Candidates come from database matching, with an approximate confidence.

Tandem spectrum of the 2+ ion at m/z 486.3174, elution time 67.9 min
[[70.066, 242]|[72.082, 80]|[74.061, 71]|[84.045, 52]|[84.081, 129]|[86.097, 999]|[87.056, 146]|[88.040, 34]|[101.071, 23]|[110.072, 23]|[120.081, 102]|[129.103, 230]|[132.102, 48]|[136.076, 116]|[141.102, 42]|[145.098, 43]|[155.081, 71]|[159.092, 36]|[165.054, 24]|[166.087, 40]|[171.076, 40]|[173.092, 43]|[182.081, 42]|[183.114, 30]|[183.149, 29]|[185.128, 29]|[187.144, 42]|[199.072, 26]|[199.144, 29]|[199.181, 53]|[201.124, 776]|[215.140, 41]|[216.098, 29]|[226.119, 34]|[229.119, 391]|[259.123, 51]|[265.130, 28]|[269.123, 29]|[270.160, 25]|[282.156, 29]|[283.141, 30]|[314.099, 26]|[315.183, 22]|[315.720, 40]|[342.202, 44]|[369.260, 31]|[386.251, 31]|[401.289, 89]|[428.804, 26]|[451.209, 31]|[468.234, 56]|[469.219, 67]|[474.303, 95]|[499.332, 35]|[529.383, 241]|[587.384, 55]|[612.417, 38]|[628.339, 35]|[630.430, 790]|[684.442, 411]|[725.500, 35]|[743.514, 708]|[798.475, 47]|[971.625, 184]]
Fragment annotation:
  74.061 imm T
  84.081 imm K-NH3
  86.097 imm L/I
  88.040 a1
  132.102 y1
  187.144 LT-CO internal
  201.124 a2
  215.140 LT internal
  229.119 b2
  315.720 y5++
  342.202 b3
  386.251 TKR internal
  401.289 y3
  428.804 y7++
  499.332 LTKR internal
  529.383 y4
  612.417 y5-H2O
  630.430 y5
  725.500 y6-H2O
  743.514 y6
  971.625 p
Leading candidate: DLLTKRIL
Confidence in the match: 0.99
Modifications: none
Chemical formula: C44H82N12O12
Error: +2.8 ppm
Bonds covered: 6 of 7
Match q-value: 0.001
Species: Homo sapiens
Neutral mass: 970.620 Da

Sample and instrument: The sample originates from Homo sapiens. Digestion protocol: none (no protease). Instrument used: orbitrap.